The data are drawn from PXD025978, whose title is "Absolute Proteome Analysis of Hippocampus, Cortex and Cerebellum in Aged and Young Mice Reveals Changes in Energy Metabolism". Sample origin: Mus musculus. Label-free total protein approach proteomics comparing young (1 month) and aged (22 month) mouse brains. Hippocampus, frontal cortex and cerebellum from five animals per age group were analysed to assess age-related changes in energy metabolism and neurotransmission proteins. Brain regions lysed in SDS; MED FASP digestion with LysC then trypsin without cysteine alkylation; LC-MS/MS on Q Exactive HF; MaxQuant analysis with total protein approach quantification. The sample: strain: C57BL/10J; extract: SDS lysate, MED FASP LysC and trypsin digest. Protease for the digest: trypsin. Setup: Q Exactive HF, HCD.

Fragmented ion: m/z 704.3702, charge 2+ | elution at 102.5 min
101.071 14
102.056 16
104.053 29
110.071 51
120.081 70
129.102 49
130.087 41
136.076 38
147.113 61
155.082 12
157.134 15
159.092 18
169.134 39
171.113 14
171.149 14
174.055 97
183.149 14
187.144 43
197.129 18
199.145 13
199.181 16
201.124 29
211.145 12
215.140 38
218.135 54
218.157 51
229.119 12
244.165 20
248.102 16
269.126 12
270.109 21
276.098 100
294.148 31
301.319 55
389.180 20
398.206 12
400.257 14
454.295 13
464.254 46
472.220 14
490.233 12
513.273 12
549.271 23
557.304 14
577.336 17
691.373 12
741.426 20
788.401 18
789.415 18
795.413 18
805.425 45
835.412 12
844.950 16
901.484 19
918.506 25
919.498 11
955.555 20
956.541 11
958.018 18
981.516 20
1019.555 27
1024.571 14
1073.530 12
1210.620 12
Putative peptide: GW(+31.99)LTINNIGIM(+15.99)K, 0.90
Elemental formula: C62H102N16O19S
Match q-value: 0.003
Protein's organism: Mus musculus
Observed mass: 1406.726 Da
Identified fragments:
101.071 14 n/a
102.056 16 n/a
104.053 29 Imm-M
110.071 51 n/a
120.081 70 n/a
129.102 49 y1-H2O
130.087 41 y1-NH3
136.076 38 n/a
147.113 61 y1
155.082 12 n/a
157.134 15 n/a
159.092 18 Imm-W
169.134 39 n/a
171.113 14 n/a
171.149 14 n/a
174.055 97 n/a
183.149 14 n/a
187.144 43 n/a
197.129 18 n/a
199.145 13 n/a
199.181 16 n/a
201.124 29 n/a
211.145 12 n/a
215.140 38 n/a
218.135 54 n/a
218.157 51 n/a
229.119 12 n/a
244.165 20 n/a
248.102 16 a2
269.126 12 n/a
270.109 21 n/a
276.098 100 b2
294.148 31 y2
301.319 55 n/a
389.180 20 b3
398.206 12 n/a
400.257 14 y4-CH4SO
454.295 13 n/a
464.254 46 y4
472.220 14 b4-H2O
490.233 12 b4
513.273 12 n/a
549.271 23 n/a
557.304 14 n/a
577.336 17 y5
691.373 12 y6
741.426 20 y7-CH4SO
788.401 18 y7-NH3
789.415 18 n/a
795.413 18 n/a
805.425 45 y7
835.412 12 n/a
844.950 16 n/a
901.484 19 y8-NH3
918.506 25 y8
919.498 11 n/a
955.555 20 y9-CH4SO
956.541 11 n/a
958.018 18 n/a
981.516 20 n/a
1019.555 27 y9
1024.571 14 n/a
1073.530 12 n/a
1210.620 12 n/a